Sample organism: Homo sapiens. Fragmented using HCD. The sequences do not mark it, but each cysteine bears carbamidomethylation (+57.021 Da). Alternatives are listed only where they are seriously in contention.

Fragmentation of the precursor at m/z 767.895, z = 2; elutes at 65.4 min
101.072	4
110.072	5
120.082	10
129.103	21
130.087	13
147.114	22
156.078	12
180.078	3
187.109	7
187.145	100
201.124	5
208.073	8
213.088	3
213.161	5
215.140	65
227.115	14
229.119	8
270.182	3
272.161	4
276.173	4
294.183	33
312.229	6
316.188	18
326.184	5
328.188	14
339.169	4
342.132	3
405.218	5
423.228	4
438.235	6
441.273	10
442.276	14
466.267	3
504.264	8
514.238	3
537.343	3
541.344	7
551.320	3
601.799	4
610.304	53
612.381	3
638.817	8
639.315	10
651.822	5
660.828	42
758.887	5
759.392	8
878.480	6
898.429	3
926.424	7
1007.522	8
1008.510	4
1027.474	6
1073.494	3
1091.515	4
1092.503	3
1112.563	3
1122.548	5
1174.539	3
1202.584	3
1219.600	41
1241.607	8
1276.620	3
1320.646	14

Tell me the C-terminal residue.
K = lysine.

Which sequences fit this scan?
TITPDEARVEEFK [99%]

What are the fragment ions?
120.082 [imm(F)]; 129.103 [y1-H2O]; 130.087 [y1-NH3]; 147.114 [y1]; 187.145 [a2]; 201.124 [VE-CO internal]; 213.088 [PD internal]; 215.140 [b2]; 229.119 [VE internal]; 276.173 [y2-H2O]; 294.183 [y2]; 316.188 [b3]; 342.132 [PDE internal]; 405.218 [y3-H2O]; 423.228 [y3]; 504.264 [y8 2+]; 610.304 [y10 2+]; 651.822 [y11-H2O 2+]; 660.828 [y11 2+]; 758.887 [p-H2O 2+]; 759.392 [p-H2O 2+ M+1]; 878.480 [y7]; 1007.522 [y8]; 1112.563 [b10]; 1122.548 [y9]; 1202.584 [y10-NH3]; 1219.600 [y10]; 1241.607 [b11]; 1320.646 [y11]

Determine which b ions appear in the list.
b2, b3, b10 and b11.